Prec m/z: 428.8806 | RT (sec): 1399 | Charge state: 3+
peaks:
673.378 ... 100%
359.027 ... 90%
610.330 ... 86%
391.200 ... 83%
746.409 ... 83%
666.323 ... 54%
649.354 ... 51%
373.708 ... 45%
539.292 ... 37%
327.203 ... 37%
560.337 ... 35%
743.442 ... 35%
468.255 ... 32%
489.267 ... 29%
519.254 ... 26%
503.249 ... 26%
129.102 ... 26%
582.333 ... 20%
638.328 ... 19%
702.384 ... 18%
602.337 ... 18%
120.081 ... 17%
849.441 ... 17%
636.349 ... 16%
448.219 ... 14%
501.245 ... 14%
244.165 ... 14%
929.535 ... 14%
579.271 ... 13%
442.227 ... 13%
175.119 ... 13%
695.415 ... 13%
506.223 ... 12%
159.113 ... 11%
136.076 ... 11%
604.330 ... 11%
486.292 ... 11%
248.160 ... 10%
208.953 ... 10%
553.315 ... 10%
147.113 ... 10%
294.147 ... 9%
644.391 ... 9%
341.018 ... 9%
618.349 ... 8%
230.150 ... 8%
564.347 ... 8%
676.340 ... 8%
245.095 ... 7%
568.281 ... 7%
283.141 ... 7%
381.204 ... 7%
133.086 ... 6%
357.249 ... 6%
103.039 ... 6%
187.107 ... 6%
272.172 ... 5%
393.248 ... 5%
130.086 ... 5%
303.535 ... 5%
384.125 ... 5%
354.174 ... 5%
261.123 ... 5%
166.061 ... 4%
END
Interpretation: AGDKFFIDPM[+15.9949]K
Certainty: 0.99
Modified residues: oxidation on M10 | Molecular formula: C59H89N13O17S | Monoisotopic mass: 1283.6220 Da | Matched intensity: 28% | Bond coverage: 6 of 10 | Protein match: H/ACA ribonucleoprotein complex subunit (CHLRE_13g567850v5, A0A2K3CZF8) | Order not shown by the fragments: A1-F5
Ions assigned: y3+ 391.20, b6+ 666.32, y3-CH4SO+ 327.20, b5+ 519.25, y1-H2O+ 129.10, a6+ 638.33, y6-CH4SO+ 702.38, immonium F 120.08, y7-H2O++ 448.22, b5-H2O+ 501.25, y4-CH4SO+ 442.23, y4+ 506.22, y1+ 147.11, y2+ 294.15, y2-CH4SO+ 230.15, b7-H2O++ 381.20, y1-NH3+ 130.09, b4-H2O+ 354.17
Further peaks fit a co-eluting peptide: RVPDAALAGALTK (3+, m/z 428.25): y2+ 248.16, b4+ 468.26, b5+ 539.29, y6+ 560.34, b6+ 610.33

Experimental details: The analysed material came from Chlamydomonas reinhardtii. Sample details: material: cells, membrane-enriched pellet; treatment: control (UV-B blocked); time: 16 h; medium: High Salt Medium. Digestion protease: trypsin. The mass spectrometer used for acquisition was Q Exactive HF.